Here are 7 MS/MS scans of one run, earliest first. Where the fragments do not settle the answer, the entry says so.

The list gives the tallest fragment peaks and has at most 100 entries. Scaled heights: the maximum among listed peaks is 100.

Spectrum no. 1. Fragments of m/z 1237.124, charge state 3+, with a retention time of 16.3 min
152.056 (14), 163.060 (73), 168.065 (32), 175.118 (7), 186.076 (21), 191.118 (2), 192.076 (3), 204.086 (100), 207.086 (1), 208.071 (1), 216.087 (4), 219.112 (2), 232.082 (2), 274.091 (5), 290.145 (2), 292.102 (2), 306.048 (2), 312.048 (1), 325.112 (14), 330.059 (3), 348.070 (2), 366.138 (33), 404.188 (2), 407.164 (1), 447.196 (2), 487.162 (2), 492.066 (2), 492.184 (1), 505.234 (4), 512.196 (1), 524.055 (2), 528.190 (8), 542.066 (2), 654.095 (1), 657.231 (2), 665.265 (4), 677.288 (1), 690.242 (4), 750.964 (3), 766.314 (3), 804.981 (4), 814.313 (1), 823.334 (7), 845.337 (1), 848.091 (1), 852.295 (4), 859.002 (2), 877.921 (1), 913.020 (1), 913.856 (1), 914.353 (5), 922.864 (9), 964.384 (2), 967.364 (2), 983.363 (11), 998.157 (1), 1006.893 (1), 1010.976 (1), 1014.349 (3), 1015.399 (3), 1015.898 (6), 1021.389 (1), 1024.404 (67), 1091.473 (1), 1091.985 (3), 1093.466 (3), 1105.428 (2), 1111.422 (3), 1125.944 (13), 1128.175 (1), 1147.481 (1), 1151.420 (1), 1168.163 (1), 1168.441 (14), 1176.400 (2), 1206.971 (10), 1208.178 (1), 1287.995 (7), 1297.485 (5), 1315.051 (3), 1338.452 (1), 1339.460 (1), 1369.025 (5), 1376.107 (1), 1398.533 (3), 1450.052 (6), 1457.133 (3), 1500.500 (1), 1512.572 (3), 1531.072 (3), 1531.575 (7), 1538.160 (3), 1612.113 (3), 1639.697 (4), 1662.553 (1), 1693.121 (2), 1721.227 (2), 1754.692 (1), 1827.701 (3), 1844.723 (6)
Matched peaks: 204.086 = ox HexNAc | 1024.404 = Y1²⁺ | 366.138 = ox HexHexNAc | 168.065 = ox HexNAc-2H2O | 186.076 = ox HexNAc-H2O | 1168.441 = y10 | 1125.944 = Y2²⁺ | 983.363 = y8 | 1206.971 = Y3²⁺ | 922.864 = Y0²⁺ | 528.190 = ox Hex2HexNAc | 1287.995 = Y4²⁺ | 823.334 = y7 | 175.118 = y1 | 1844.723 = Y0 | 1369.025 = Y5²⁺ | 1297.485 = y11 | 665.265 = y5 | 505.234 = y4 | 804.981 = Y3³⁺ | 1398.533 = y12 | 750.964 = Y2³⁺ | 1512.572 = y13 | 1111.422 = y9 | 766.314 = y6 | 404.188 = y3 | 859.002 = Y4³⁺ | 191.118 = a2 | 447.196 = b4 | 290.145 = y2 | 219.112 = b2 | 1151.420 = y10-NH3 | 913.020 = Y5³⁺ | 677.288 = b6 | 845.337 = b8-NH3 | 492.184 = y8²⁺
Hits:
#1 FANNTEGQC(cam)GTC(cam)TNDR carrying about 1865 Da of N-glycan of unsettled composition	very likely, 90%

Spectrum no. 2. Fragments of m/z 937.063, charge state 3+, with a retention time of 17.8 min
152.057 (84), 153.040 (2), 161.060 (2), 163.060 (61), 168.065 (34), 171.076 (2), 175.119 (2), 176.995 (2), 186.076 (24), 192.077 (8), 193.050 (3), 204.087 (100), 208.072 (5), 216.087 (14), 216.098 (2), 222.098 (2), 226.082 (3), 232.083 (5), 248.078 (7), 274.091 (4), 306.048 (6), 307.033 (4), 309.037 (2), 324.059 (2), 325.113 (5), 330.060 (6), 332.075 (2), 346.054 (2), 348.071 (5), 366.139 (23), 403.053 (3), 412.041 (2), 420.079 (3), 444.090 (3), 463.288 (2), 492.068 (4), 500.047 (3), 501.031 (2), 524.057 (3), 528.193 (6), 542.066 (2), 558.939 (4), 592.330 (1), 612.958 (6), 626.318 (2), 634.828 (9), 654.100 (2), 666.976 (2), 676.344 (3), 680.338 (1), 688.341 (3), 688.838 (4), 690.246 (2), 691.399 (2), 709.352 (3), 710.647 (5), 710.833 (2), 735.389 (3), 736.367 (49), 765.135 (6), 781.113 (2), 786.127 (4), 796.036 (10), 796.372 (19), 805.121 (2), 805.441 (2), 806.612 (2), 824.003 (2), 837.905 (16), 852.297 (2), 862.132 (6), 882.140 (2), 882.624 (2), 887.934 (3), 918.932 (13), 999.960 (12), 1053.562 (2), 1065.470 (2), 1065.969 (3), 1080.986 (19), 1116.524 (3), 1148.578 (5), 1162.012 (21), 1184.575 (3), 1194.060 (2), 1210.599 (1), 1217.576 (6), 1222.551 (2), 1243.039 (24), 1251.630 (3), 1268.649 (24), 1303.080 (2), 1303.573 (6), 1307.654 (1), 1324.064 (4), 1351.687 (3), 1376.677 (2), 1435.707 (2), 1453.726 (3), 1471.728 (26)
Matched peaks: 204.087 = ox HexNAc | 736.367 = Y1²⁺ | 168.065 = ox HexNAc-2H2O | 1471.728 = Y1 | 1268.649 = Y0 | 186.076 = ox HexNAc-H2O | 366.139 = ox HexHexNAc | 1080.986 = Y5²⁺ | 837.905 = Y2²⁺ | 918.932 = Y3²⁺ | 999.960 = Y4²⁺ | 634.828 = Y0²⁺ | 612.958 = Y3³⁺ | 528.193 = ox Hex2HexNAc | 558.939 = Y2³⁺ | 805.441 = y7 | 666.976 = Y4³⁺ | 1053.562 = y9 | 691.399 = y6 | 463.288 = y4 | 216.098 = b2 | 592.330 = y5
Hits:
#1 NTTFNVESTKK with an N-glycan of about 1541 Da, composition not settled	very likely, 90%

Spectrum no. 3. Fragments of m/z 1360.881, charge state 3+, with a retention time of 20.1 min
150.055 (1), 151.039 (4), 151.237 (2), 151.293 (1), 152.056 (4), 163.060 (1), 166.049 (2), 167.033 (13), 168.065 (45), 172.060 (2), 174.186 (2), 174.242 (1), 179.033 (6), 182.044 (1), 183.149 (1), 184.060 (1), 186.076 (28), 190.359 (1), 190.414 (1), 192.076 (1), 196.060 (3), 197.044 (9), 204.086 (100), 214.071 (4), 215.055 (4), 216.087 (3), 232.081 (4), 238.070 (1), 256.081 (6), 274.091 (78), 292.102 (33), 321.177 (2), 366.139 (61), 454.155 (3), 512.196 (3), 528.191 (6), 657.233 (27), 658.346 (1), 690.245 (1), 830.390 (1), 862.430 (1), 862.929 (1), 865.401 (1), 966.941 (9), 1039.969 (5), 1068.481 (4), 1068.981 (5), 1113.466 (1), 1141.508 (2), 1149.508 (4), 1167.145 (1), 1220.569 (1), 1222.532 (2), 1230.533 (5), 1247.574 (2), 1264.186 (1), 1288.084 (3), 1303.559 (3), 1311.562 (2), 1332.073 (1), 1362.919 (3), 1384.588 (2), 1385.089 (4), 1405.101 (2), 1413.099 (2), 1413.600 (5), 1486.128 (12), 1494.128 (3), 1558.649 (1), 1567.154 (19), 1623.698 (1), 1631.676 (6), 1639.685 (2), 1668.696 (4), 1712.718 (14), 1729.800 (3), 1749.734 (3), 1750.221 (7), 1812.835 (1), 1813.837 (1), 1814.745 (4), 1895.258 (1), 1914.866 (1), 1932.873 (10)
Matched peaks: no ion series assigned
Hits: no confident match

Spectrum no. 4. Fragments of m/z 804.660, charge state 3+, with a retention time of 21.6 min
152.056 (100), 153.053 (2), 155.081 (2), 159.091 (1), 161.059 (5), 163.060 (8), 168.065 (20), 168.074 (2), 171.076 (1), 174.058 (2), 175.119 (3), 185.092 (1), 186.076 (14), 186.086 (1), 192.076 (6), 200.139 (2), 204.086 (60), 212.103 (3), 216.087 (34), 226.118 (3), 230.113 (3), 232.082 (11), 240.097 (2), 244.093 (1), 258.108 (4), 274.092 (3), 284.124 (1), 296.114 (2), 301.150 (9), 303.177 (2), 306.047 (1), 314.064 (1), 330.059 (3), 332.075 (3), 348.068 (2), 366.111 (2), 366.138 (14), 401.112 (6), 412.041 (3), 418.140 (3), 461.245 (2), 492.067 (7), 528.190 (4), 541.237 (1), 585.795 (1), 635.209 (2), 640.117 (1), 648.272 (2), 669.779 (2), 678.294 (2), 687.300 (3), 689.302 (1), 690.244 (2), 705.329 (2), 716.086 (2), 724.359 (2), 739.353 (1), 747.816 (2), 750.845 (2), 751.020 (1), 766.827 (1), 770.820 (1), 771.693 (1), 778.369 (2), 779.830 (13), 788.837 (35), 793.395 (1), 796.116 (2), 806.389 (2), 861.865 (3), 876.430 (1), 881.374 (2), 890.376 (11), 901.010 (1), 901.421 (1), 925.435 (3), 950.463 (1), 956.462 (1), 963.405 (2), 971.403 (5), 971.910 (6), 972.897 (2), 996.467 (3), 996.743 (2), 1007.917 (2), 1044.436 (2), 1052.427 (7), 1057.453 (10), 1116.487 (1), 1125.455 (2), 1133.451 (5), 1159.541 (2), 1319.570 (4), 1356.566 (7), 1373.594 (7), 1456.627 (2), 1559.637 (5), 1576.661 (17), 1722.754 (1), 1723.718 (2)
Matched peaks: 204.086 = ox HexNAc | 788.837 = Y1²⁺ | 168.065 = ox HexNAc-2H2O | 1576.661 = Y1 | 186.076 = ox HexNAc-H2O | 366.138 = ox HexHexNAc | 890.376 = Y2²⁺ | 1373.594 = Y0 | 1052.427 = Y4²⁺ | 971.910 = Y3²⁺ isotope | 401.112 = b3-NH3 | 971.403 = Y3²⁺ | 1133.451 = Y5²⁺ | 528.190 = ox Hex2HexNAc | 258.108 = b2 | 687.300 = Y0²⁺ | 418.140 = b3 | 175.119 = y1 | 861.865 = Y1+Fuc²⁺ | 230.113 = a2 | 240.097 = b2-H2O | 705.329 = y6-NH3 | 635.209 = b5-NH3 | 963.405 = Y2+Fuc²⁺ | 461.245 = y4 | 303.177 = y2 | 1116.487 = y9 | 793.395 = y7 | 956.462 = y8
Hits:
#1 QEC(cam)YAFN(HexNAc2Hex3Fuc1)GTQR	very likely, 90%
Modifications: carbamidomethylation on C3 and an N-glycan of composition HexNAc2Hex3Fuc1 on N7 | Order not fixed by the main ion series: Q1-E2, A5-N7, G8-T9

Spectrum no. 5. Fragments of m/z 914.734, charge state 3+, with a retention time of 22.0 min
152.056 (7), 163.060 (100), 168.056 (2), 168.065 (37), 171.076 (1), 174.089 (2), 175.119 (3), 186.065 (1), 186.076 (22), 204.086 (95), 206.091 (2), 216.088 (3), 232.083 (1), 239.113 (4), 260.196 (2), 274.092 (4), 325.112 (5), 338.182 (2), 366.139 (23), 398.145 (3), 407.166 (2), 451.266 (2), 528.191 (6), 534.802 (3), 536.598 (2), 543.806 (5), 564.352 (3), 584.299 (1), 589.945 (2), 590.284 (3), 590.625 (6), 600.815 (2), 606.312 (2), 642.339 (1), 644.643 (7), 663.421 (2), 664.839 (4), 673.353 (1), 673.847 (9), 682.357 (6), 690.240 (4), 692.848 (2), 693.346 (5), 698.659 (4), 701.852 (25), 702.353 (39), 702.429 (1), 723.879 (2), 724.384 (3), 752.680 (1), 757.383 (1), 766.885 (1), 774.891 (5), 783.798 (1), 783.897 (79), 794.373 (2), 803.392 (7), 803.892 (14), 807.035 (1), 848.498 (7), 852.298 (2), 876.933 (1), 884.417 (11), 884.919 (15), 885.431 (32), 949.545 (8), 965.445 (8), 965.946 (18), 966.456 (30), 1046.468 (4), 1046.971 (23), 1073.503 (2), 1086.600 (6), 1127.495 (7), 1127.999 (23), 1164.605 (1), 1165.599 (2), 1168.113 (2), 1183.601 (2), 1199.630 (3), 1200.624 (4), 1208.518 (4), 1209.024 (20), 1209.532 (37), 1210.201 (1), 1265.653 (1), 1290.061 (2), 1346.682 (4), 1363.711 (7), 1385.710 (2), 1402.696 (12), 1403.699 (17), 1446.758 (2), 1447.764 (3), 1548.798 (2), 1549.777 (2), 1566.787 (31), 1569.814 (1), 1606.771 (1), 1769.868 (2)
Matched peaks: 204.086 = ox HexNAc | 783.897 = Y1²⁺ | 168.065 = ox HexNAc-2H2O | 885.431 = Y2²⁺ | 1566.787 = Y1 | 966.456 = Y3²⁺ | 366.139 = ox HexHexNAc | 186.076 = ox HexNAc-H2O | 949.545 = y8 | 848.498 = y7 | 644.643 = Y3³⁺ | 1363.711 = Y0 | 682.357 = Y0²⁺ | 590.625 = Y2³⁺ | 1086.600 = y9 | 528.191 = ox Hex2HexNAc | 543.806 = y9²⁺ | 239.113 = internal-HT | 698.659 = Y4³⁺ | 175.119 = y1 | 398.145 = b3-NH3 | 534.802 = y9-H2O²⁺ | 564.352 = y4 | 451.266 = y3 | 1769.868 = Y2 | 338.182 = y2 | 663.421 = y5 | 752.680 = Y5³⁺
Hits:
#1 YNHTGQVIIYR plus an N-glycan near 1378 Da; its composition is open	very likely, 90%

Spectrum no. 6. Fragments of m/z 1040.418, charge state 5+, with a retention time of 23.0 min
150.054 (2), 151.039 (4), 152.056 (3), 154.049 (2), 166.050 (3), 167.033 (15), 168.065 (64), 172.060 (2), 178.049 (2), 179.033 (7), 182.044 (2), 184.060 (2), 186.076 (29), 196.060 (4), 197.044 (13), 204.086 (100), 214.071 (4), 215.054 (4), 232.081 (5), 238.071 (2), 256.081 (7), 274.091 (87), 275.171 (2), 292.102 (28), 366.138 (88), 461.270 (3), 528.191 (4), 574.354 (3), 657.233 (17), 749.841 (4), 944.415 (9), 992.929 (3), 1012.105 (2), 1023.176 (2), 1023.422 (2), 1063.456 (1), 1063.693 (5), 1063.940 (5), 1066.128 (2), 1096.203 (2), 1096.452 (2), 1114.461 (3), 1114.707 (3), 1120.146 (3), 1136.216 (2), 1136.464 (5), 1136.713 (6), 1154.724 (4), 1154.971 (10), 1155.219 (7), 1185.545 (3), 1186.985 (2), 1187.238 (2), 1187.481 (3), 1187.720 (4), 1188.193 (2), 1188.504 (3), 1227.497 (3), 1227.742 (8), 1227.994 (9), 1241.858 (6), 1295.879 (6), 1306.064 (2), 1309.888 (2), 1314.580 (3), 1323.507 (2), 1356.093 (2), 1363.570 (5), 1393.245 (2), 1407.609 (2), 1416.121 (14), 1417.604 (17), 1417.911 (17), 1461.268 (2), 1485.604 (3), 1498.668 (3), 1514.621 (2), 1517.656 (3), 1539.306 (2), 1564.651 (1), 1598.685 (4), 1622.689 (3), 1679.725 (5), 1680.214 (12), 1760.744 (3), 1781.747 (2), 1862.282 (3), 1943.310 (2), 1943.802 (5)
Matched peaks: 204.086 = ox HexNAc | 366.138 = ox HexHexNAc | 274.091 = ox NeuAc-H2O | 168.065 = ox HexNAc-2H2O | 186.076 = ox HexNAc-H2O | 292.102 = ox NeuAc | 657.233 = ox HexHexNAcNeuAc | 1416.121 = Y1²⁺ | 944.415 = Y1³⁺ | 528.191 = ox Hex2HexNAc | 1598.685 = Y3²⁺ | 461.270 = y4 | 1314.580 = Y0²⁺ | 574.354 = y5 | 1120.146 = Y4³⁺ | 1760.744 = Y5²⁺ | 1517.656 = Y2²⁺ | 1012.105 = Y2³⁺ | 1323.507 = b11 | 1066.128 = Y3³⁺ | 275.171 = y2 | 1564.651 = b14
Hits:
#1 WGHSEC(cam)GHKEDAAVN(HexNAc5Hex6NeuAc2)C(cam)TDISVQK	very likely, 90%
Modifications: carbamidomethylation on C6, an N-glycan of composition HexNAc5Hex6NeuAc2 on N15 and carbamidomethylation on C16 | Order not fixed by the main ion series: W1-D11, A12-V14, N15-D18, S20-V21, Q22-K23

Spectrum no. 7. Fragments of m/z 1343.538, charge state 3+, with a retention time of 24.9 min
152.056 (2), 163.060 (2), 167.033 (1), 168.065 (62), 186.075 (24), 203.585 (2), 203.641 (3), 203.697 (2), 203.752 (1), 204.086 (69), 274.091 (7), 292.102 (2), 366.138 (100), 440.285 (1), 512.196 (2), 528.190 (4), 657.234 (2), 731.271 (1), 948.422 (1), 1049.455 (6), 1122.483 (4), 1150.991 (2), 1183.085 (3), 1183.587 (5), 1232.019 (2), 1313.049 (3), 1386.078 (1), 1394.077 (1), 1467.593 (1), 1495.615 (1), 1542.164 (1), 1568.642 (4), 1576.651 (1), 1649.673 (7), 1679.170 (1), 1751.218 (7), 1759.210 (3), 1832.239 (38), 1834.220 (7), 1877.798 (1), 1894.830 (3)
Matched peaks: no ion series assigned
Hits: no reliable match

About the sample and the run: The digesting enzyme was trypsin. The method of fragmentation was HCD.